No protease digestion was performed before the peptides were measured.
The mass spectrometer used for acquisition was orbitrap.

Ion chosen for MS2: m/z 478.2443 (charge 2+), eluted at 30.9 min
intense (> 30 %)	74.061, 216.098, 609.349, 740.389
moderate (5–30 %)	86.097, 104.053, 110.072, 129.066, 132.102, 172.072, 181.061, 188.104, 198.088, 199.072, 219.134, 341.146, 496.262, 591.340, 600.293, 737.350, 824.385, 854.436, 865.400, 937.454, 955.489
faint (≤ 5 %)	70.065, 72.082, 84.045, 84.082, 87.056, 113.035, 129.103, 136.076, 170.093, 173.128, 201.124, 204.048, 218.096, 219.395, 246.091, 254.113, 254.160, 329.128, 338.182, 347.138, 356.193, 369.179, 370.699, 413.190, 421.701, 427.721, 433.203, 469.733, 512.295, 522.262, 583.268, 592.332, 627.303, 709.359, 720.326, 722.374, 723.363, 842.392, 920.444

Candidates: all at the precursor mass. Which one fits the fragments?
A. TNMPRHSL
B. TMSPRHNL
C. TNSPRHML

Answer: A

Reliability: 99%
Peak assignments: y5+ at 609.349 | b2+ at 216.098 | a1+ at 74.061 | y6+ at 740.389 | imm. L/I at 86.097 | y2+ at 219.134 | imm. M at 104.053 | imm. H at 110.072 | y7+ at 854.436 | b5+ at 600.293 | b6+ at 737.350 | a2+ at 188.104 | b2-NH3+ at 199.072 | b7+ at 824.385 | y1+ at 132.102 | y5-H2O+ at 591.340 | b2-H2O+ at 198.088 | y6++ at 370.699 | y3+ at 356.193 | imm. P at 70.065 | PR internal at 254.160 | y4+ at 512.295 | b3+ at 347.138 | a6+ at 709.359 | y6-NH3+ at 723.363 | imm. N at 87.056 | NM-CO internal at 218.096 | b6++ at 369.179 | b3-H2O+ at 329.128 | b6-NH3+ at 720.326 | y7++ at 427.721 | y2-H2O+ at 201.124 | NM internal at 246.091 | MPRH internal at 522.262 | y6-H2O+ at 722.374 | precursor-NH3++ at 469.733 | b5-NH3+ at 583.268 | y3-H2O+ at 338.182